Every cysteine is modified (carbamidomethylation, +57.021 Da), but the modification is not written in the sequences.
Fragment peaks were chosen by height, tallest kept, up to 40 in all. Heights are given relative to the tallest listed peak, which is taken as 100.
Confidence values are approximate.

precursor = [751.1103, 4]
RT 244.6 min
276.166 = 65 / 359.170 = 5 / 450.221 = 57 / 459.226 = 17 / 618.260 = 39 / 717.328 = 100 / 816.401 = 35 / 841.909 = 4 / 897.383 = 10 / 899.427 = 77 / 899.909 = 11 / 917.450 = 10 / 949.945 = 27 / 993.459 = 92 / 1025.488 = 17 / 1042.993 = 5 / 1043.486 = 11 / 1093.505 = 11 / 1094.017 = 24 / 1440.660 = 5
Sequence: HHVDEVVTVSTDEICAAIKDIYDDTR
Conf.: probable, 90%
PTMs: only the fixed ones
Formula: C127H201N35O47S
Error: -0.5 ppm
Backbone bonds with an ion: 12 of 25
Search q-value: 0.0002
Protein match: L-threonine dehydratase (ilvA-II, Q88CN1)
Location: 247-272
Residues the ladder does not order: H1-E5, E13-I14, C15-I18, D20-D24, T25-R26
Explained peaks:
* 276.166 = y2
* 897.383 = y7
* 1025.488 = y8
* 1440.660 = y12
* 841.909 = y14^2
* 899.427 = y15^2
* 949.945 = y16^2
* 993.459 = y17^2
* 1042.993 = y18^2
* 1093.505 = y19^2
* 618.260 = b5
* 717.328 = b6
* 359.170 = b6^2
* 816.401 = b7
* 917.450 = b8
* 459.226 = b8^2
* 450.221 = b8-18^2
* 1043.486 = y18^2 iso1

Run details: Sample source (organism): Pseudomonas putida KT2440. Sample details: strain: PaW85 (KT2440 isogenic); material: whole cells; genotype: rluA deletion; medium: M9 glucose + casamino acids; time: mid-log phase. Proteolysis was carried out with trypsin. The peptides were measured on LTQ Orbitrap XL.